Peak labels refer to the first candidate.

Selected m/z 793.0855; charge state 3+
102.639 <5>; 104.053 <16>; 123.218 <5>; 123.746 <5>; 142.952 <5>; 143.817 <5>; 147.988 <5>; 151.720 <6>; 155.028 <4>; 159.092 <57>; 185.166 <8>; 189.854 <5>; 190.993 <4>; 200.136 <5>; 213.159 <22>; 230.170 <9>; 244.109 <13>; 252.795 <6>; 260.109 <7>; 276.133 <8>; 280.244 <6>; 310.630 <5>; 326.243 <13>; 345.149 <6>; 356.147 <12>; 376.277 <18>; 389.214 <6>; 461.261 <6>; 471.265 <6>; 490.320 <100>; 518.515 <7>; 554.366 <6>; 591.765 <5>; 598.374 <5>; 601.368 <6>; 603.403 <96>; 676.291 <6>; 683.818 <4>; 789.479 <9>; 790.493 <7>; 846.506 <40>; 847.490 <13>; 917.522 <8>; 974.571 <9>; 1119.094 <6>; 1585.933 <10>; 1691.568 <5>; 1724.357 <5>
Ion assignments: y1 at 376.277 | y2 at 490.320 | y3 at 603.403 | y4 at 789.479 | y5 at 846.506 | y6 at 974.571 | b2 at 213.159 | b3 at 326.243 | b5 at 601.368 | b8 at 917.522 | a2 at 185.166 | internal GW at 244.109 | internal FQ at 276.133 | internal PEE at 356.147 | M immonium at 104.053 | W immonium at 159.092 | tag ion at 230.170
Peptide: VLLFQTQSPEEMQGWINK(+229.16) - 99%
PTMs: a TMT 6/10/11-plex tag on K18
Molecular formula: C105[13C]4H170N25[15N]O31S
Theoretical neutral mass: 2376.2351 Da
Precursor error: -0.2 ppm
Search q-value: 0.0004
Protein: PH and SEC7 domain-containing protein 3 (Psd3, Q2PFD7)
Organism: Mus musculus
Residues the ladder does not order: V1-L2, F4-Q5, T6-S8, P9-M12

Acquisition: Origin (species): Mus musculus. Sample details: material: brain myelin; mixed conditions: wild type and FA2H knockout at 6, 13 and 17 months. Protein digestion was performed with trypsin. Spectra from LTQ Orbitrap Velos. Fragment peaks have been charge-reduced to 1+ wherever their charge could be determined.